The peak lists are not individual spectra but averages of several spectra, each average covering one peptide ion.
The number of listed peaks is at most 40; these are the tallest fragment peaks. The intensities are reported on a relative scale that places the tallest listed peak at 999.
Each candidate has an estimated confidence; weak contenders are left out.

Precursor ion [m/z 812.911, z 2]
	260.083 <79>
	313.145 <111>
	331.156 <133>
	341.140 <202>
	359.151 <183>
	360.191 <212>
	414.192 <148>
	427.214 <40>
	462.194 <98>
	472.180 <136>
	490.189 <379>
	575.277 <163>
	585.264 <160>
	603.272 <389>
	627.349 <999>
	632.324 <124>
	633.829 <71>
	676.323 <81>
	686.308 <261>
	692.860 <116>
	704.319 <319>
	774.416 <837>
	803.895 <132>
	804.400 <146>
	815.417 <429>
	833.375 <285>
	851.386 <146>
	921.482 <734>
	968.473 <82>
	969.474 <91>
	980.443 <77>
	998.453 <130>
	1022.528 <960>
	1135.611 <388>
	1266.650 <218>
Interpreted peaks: y3 +GQR 360.191, y6 +PAV 627.349, y7 +F 774.416, y8 +F 921.482, y9 +T 1022.528, y10 +L 1135.611, y11 +M 1266.650, y11++ 633.829, b3 +N[Deamidated]GS 260.083, b4 +V 359.151, b5 +M 490.189, b6 +L 603.272, b7 +T 704.319, b8 +F 851.386, b9 +F 998.453, b4-H2O 341.140, b5-H2O 472.180, b6-H2O 585.264, b7-H2O 686.308, b8-H2O 833.375, b9-H2O 980.443, a4 331.156, a5 462.194, a6 575.277, a7 676.323, p-H2O++ 803.895, p-H2O++ M+1 804.400
Likeliest peptide: N[Deamidated]GSVMLTFFPAVGQR [firm, 99%]
Modified residues: deamidation on N1
Elemental formula: C73H113N19O21S
Calculated monoisotopic mass: 1623.8079 Da
Bond coverage: 8 of 14
Residues the ladder does not order: N1-S3, P10-V12, G13-R15

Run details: Source organism: Zea mays. The method of fragmentation was CID.